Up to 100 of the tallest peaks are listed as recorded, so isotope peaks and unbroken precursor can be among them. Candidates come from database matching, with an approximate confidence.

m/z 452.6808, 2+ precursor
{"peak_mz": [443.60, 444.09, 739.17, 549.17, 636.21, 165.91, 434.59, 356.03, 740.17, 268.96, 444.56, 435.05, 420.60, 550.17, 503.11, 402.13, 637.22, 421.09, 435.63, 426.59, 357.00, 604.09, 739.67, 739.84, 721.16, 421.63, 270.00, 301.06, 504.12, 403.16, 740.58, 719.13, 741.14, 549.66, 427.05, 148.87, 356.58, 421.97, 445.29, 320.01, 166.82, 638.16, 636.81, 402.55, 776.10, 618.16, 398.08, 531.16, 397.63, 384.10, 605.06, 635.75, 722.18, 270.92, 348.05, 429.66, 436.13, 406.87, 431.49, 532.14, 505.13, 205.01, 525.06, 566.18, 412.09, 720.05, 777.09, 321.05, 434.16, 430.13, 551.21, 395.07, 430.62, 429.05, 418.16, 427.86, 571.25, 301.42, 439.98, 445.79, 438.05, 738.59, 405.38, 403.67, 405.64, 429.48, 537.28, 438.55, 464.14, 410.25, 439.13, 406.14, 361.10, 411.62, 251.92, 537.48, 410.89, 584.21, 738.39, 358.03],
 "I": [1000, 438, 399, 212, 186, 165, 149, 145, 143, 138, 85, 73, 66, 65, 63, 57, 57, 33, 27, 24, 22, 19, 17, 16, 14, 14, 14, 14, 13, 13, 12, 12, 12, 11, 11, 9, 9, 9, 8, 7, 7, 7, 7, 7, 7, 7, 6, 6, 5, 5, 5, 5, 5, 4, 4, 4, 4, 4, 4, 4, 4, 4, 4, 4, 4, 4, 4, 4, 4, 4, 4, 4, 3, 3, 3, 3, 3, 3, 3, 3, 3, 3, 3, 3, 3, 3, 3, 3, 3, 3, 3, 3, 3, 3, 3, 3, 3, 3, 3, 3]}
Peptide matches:
* KGDTFSCM[+15.9949] 0.99
Molecular formula: C36H57N9O14S2; Calculated monoisotopic mass: 903.3466 Da; Mass error: +0.4 ppm; Backbone bonds with an ion: 4 of 7; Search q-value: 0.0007; Protein match: Immunoglobulin heavy constant alpha 1 (IGHA1, P01876); Precursor neutral mass: 903.347 Da; Peptide ends: one end was not made by the enzyme; Order taken from the database: K1-T4
Labelled peaks: {"165.91": "y1", "268.96": "y2", "356.03": "y3", "402.13": "b4", "443.60": "parent-H2O++", "503.11": "y4", "504.12": "y4 iso1", "549.17": "b5", "636.21": "b6", "739.17": "b7"}

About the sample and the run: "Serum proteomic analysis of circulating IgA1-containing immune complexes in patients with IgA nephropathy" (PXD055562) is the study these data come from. The sample derives from Homo sapiens. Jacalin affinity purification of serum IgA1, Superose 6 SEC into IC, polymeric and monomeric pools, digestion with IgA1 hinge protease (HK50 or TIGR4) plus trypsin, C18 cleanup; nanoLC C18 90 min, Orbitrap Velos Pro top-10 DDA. Protein cleavage by trypsin. Acquisition details: instrument LTQ Orbitrap Velos, fragmentation CID. Fragment masses are of low resolution, good to about 0.5 m/z.